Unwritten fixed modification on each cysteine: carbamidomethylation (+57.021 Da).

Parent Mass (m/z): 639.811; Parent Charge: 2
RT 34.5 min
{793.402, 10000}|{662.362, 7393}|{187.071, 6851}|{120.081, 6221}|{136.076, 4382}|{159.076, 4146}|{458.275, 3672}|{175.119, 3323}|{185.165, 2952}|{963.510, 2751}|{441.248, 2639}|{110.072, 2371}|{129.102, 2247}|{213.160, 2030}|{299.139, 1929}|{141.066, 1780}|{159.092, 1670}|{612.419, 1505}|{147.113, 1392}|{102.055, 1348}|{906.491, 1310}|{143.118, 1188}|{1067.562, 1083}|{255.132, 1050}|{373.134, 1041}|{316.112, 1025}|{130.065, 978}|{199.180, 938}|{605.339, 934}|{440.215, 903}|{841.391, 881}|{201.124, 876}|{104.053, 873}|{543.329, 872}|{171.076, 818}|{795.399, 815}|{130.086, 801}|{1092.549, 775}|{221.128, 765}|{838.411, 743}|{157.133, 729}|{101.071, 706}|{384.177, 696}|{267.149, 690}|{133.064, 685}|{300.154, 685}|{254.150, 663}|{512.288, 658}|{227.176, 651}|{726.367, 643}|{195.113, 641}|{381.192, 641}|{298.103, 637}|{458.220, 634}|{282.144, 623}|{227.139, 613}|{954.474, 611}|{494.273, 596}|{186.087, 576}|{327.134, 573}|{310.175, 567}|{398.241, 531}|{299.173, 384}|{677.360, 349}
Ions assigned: 102.055: immonium E, 104.053: immonium M, 120.081: immonium F, 159.076: a(2), 171.076: int P[Oxidation]G, 175.119: y(1), 187.071: b(2), 282.144: int EGI-H2O, 298.103: b(3)-H2O, 300.154: int EGI, 316.112: b(3), 373.134: b(4), 441.248: y(4)-NH3, 458.275: y(4), 605.339: y(5), 662.362: y(6), 793.402: y(7), 906.491: y(8), 963.510: y(9), 1092.549: y(10)
Peptide call: GEEGIMGFP[Oxidation]GLR
Reliability: 0.99
PTMs: oxidation on P9 | Molecular formula: C55H87N15O18S | Intensity explained: 55% | Bonds covered: 8 of 11 | Source protein: Collagen alpha-2(IV) chain (COL4A2, P08572) | Organism: Homo sapiens | Stretches of unproven order: G1-E2, P9-L11

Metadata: This sample is of Homo sapiens origin. Label-free proteomics of human eye tissues (lens capsule, trabecular meshwork, iris) from patients with pseudoexfoliation, pseudoexfoliation glaucoma and controls. The design compares glaucoma with pseudoexfoliation and with controls to find protein markers. Sample details: clinical group: pseudoexfoliation glaucoma. Cleaved with trypsin. Mass spectrometer: Q Exactive. Fragmentation method: HCD.